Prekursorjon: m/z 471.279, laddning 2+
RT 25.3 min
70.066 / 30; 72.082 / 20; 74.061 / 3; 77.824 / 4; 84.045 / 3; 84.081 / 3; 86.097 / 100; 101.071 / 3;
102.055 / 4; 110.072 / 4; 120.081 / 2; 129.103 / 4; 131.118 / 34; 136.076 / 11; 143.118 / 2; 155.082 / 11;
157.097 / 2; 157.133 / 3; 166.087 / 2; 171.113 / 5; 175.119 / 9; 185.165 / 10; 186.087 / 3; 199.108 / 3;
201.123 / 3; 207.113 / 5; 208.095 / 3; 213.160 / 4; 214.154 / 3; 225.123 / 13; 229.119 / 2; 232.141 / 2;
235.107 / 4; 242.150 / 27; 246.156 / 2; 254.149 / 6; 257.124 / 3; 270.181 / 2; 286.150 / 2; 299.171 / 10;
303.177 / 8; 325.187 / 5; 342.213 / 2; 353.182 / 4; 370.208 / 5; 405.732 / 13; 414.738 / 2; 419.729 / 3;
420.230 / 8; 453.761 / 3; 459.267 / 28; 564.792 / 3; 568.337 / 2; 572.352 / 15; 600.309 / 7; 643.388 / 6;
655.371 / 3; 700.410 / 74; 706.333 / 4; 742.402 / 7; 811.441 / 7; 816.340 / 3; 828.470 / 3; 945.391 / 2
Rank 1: LQGAIGVAGR (99%)
Modifications: none
Formula: C40H72N14O12
Bond coverage: 8 of 9
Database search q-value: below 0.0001
Order taken from the database: G6-V7
Peaks accounted for: 72.082 = imm(V); 84.045 = imm(Q-NH3); 86.097 = imm(L/I); 101.071 = imm(Q); 129.103 = int. GV-CO; 143.118 = int. IG-CO; 157.097 = int. GV; 171.113 = int. IG; 175.119 = y1; 186.087 = int. QG; 214.154 = a2; 225.123 = b2-NH3; 232.141 = y2; 242.150 = b2; 257.124 = int. QGA; 270.181 = int. IGV; 286.150 = y3-NH3; 299.171 = b3; 303.177 = y3; 342.213 = a4; 353.182 = b4-NH3; 370.208 = b4; 414.738 = y9²⁺; 459.267 = y5; 572.352 = y6; 643.388 = y7; 700.410 = y8; 811.441 = y9-NH3; 828.470 = y9

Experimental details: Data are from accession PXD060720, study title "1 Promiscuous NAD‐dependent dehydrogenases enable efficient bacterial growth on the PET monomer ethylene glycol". The sample under study is from Paracoccus denitrificans SD1. The study asks which enzymes let Paracoccus denitrificans grow on the PET monomer ethylene glycol. Label-free whole-cell proteomics compared cells grown on ethylene glycol with cells grown on glyoxylate, and also profiled laboratory-evolved strains grown on ethylene glycol. Conditions of this sample: material: cells. Enzymatic digestion was performed using trypsin. Mass spectrometer: Orbitrap Exploris 480. Fragmentation method: HCD.